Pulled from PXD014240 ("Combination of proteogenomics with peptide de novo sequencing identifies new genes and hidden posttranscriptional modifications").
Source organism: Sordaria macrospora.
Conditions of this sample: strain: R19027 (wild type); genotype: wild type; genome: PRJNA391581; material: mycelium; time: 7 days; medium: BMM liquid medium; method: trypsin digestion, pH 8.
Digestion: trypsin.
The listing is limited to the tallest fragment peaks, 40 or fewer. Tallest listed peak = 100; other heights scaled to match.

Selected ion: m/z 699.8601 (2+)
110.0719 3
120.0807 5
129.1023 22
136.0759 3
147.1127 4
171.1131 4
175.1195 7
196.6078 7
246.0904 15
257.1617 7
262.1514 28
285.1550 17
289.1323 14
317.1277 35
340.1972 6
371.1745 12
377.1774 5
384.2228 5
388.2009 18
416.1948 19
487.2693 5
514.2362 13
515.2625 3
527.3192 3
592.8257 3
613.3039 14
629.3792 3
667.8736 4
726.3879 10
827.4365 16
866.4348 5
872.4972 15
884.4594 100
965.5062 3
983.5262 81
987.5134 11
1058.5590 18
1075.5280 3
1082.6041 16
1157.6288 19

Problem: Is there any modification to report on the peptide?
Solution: None to report.

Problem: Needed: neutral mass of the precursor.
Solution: In daltons, 1397.706, from (m/z − 1.00728) × 2.

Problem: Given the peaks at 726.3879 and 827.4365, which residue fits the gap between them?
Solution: The gap equals 101.0486 and corresponds to threonine (T), which has a residue mass of 101.0477.

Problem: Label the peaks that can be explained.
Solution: 175.1195 y1 +R; 262.1514 y2 +S; 377.1774 y3 +D; 514.2362 y4 +H; 613.3039 y5 +V; 726.3879 y6 +L; 827.4365 y7 +T; 884.4594 y8 +G; 983.5262 y9 +V; 1082.6041 y10 +V; 246.0904 b3 +MGG; 317.1277 b4 +A; 416.1948 b5 +V; 515.2625 b6 +V; 965.5062 y9-H2O; 289.1323 a4; 388.2009 a5; 487.2693 a6; 171.1131 int AV; 285.1550 int GGAV; 110.0719 imm(H)

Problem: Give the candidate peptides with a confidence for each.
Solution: MGGAVVGTLVHDSR
How sure: 0.99